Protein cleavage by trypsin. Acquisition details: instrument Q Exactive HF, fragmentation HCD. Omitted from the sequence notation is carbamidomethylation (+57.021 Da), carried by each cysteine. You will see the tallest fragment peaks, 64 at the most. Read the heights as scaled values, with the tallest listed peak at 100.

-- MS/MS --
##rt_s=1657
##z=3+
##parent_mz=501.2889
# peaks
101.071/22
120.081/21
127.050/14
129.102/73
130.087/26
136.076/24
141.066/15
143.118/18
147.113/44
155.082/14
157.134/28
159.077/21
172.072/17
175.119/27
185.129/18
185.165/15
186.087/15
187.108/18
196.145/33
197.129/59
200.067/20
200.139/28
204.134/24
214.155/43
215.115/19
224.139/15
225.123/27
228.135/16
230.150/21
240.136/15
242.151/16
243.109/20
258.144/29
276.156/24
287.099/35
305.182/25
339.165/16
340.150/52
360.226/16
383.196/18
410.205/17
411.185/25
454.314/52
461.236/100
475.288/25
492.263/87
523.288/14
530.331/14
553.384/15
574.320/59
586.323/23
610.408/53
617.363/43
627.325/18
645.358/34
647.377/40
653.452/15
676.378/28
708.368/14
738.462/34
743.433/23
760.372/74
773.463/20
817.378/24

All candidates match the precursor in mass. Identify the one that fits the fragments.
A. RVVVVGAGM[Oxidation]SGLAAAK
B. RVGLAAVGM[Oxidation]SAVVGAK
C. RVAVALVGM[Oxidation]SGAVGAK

Choice A (RVVVVGAGM[Oxidation]SGLAAAK).

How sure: 99%
Fragment annotation: 120.081 is b2-NH3++, 129.102 is y1-H2O, 130.087 is y1-NH3, 147.113 is y1, 186.087 is int(GAG), 200.139 is y2-H2O, 228.135 is int(VGA), 240.136 is int(SGL-H2O), 242.151 is int(GLA), 258.144 is int(SGL), 360.226 is y4, 454.314 is b4, 530.331 is y6, 553.384 is b5, 574.320 is y13++, 610.408 is b6, 617.363 is y7, 738.462 is b8